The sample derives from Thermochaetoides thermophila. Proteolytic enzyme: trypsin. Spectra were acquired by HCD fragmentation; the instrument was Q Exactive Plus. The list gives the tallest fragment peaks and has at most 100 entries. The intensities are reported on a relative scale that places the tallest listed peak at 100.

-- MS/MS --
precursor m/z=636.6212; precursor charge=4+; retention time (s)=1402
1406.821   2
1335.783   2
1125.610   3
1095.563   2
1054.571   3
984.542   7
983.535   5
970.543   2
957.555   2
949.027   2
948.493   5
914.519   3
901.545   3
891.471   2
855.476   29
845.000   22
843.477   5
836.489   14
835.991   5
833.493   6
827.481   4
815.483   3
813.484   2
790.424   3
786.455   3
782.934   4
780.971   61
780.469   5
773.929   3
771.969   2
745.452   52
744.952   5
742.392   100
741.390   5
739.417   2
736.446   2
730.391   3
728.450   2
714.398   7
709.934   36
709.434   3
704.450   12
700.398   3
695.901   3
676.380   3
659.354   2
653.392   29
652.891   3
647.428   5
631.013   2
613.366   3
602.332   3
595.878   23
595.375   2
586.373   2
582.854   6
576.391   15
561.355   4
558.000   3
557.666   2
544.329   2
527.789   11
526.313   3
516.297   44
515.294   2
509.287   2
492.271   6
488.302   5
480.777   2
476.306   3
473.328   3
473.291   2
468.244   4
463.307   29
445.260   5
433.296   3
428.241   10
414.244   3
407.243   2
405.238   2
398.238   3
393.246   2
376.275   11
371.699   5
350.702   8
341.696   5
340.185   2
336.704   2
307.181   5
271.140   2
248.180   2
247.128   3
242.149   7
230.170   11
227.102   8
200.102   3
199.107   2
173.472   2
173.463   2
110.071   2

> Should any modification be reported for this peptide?
Yes, it bears a TMT 6/10/11-plex tag on the N-terminus, a TMT 6/10/11-plex tag on K12 and a TMT 6/10/11-plex tag on K18.

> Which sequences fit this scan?
[TMT6plex]-TNAPEIQAAIDK[TMT6plex]EGAISK[TMT6plex]
Est. probability: 0.99

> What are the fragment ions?
int(PE-CO) = 199.107; int(QA) = 200.102; int(PE) = 227.102; whole tag = 230.170; int(IQ) = 242.149; int(QAA) = 271.140; int(PEI) = 340.185; y1 = 376.275; b2 = 445.260; y2 = 463.307; int(PEIQ) = 468.244; int(DK[TMT6plex]) = 473.291; a3 = 488.302; b3 = 516.297; int(K[TMT6plex]EG) = 544.329; y3 = 576.391; int(IDK[TMT6plex]) = 586.373; y7^2 = 595.878; int(DK[TMT6plex]E) = 602.332; y4 = 647.428; y8^2 = 653.392; int(DK[TMT6plex]EG) = 659.354; y5 = 704.450; y9^2 = 709.934; a5 = 714.398; y10-H2O^2 = 736.446; b5 = 742.392; y10^2 = 745.452; y11-H2O^2 = 771.969; y11^2 = 780.971; y6-H2O = 815.483; a6 = 827.481; y6 = 833.493; y12-H2O^2 = 835.991; y12-NH3^2 = 836.489; y12^2 = 845.000; b6 = 855.476; y13^2 = 901.545; b14^2 = 949.027; y14-NH3^2 = 957.555; b7 = 983.535; b15^2 = 984.542; b8 = 1054.571; b9 = 1125.610

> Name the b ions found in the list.
b2, b3, b5, b6, b7, b8, b9, b14 and b15.

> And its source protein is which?
ATP synthase subunit alpha (CTHT_0073120, G0SHR7, Chaetomium thermophilum), residues 515 to 532.